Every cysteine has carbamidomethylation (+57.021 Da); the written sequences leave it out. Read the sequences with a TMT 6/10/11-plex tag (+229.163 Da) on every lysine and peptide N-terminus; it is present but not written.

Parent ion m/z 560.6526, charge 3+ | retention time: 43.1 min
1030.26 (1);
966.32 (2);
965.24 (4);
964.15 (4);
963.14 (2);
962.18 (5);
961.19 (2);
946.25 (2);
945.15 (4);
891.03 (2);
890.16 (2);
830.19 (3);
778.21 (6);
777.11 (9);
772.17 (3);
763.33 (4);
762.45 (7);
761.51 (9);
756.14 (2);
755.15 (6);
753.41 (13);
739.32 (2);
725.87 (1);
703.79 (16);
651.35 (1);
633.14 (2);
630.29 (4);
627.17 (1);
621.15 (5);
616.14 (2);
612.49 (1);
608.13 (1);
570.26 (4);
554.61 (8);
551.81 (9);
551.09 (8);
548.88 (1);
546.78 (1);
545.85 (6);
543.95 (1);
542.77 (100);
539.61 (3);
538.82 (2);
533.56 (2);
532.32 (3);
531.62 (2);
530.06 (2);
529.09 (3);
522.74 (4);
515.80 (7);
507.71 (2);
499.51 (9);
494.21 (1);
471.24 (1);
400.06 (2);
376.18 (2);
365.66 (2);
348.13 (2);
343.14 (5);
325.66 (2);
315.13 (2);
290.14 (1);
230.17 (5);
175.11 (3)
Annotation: y1 +R (175.11); y9++ (515.80); b9++ (630.29); b10++ +F (703.79); b11++ +V (753.41); precursor-H2O+++ (554.61)
Best hit: YTRPPNTSLFVR
Conf.: 95%
PTMs: only the fixed ones; Elemental formula: C74[13C]4H123N20[15N]O20; Mass error: +0.1 ppm; Matched intensity: 15%; Bonds covered: 4 of 11; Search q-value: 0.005; Species: Mus musculus; Measured neutral mass: 1678.936 Da; Order taken from the database: Y1-R3, P4-L9

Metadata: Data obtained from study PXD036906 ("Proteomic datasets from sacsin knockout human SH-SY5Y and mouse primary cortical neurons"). The sample was prepared from Mus musculus. The sample was digested using trypsin. These are CID spectra. MS2 resolution: low (0.5 m/z tolerance).